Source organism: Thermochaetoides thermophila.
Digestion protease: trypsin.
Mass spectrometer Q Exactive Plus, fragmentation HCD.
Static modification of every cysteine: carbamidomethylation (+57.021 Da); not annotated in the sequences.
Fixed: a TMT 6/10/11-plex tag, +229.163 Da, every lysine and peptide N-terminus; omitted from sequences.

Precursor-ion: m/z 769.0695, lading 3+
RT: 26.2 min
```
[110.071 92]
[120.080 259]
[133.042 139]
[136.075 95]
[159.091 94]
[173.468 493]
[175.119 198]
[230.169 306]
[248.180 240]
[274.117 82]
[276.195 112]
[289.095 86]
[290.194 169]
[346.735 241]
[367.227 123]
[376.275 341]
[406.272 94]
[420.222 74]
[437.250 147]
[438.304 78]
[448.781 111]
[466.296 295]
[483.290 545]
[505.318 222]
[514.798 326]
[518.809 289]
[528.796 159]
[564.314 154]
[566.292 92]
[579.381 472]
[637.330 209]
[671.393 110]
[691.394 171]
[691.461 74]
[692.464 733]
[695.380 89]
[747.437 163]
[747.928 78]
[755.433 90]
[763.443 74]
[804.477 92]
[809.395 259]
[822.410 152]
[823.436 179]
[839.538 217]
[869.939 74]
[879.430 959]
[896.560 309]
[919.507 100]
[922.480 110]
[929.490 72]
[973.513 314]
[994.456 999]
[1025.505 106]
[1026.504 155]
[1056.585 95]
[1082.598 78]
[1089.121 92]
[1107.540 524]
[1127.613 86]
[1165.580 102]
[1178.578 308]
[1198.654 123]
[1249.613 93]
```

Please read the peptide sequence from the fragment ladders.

The precursor at m/z 769.0695 with charge 3+ has a neutral mass of 2304.187 Da.

y series | from C-terminus | start H2O + H+ (19.018):
y1 175.119: +156.101 = R
y3 437.250: +262.131 = maybe V + Y; order not shown
y4 566.292: +129.042 = E
y5 637.330: +71.038 = A
y7 822.410: +185.080 = maybe A + N, or G + Q; order not shown
y8 879.430: +57.020 = G
y9 994.456: +115.026 = D
y10 1107.540: +113.084 = L/I
y11 1178.578: +71.038 = A
y12 1249.613: +71.035 = A
Last y ion to MH+: 1055.58 = an unresolved gap

Reading the b ions from the N-terminus, with a proton (1.007) as the start:
b1 367.227: +366.220 = H with the terminal +229.16
b2 466.296: +99.069 = V
b3 579.381: +113.085 = L/I
b4 692.464: +113.083 = L/I
b5 839.538: +147.074 = F
b6 896.560: +57.022 = G
b7 1056.585: +160.025 = C(+57.02)
b8 1127.613: +71.028 = A
b9 1198.654: +71.041 = A

Partial sequence: HVLLFGCAALDG<185.080>AE<262.131>R. Leu and Ile weigh the same, so both are written L.

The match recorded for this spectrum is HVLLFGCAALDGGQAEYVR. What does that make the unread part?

185.080 Da is GQ, whose residues add up to 185.080.
262.131 Da is YV, whose residues add up to 262.132.
The whole peptide comes to 2304.189 Da, against 2304.187 measured.

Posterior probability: 0.99
Ion assignments:
imm(H) 110.071
imm(F) 120.080
imm(C(cam)) 133.042
imm(Y) 136.075
y1 175.119
intact tag 230.169
internal GCA 289.095
b3^2+ 290.194
b4^2+ 346.735
b1 367.227
y3-NH3 420.222
y3 437.250
a2 438.304
b6^2+ 448.781
b2 466.296
b7^2+ 528.796
b8^2+ 564.314
y4 566.292
b3 579.381
y5 637.330
b4 692.464
y7 822.410
b5 839.538
y8 879.430
b6 896.560
y9 994.456
b7 1056.585
y10 1107.540
b8 1127.613
y11 1178.578
b9 1198.654
y12 1249.613
Likely also present: GIQQSTEPGSAVDLWEK (3+), giving y1 376.275, y2 505.318, y3 691.394, y4 804.477, y5 919.507, b7 973.513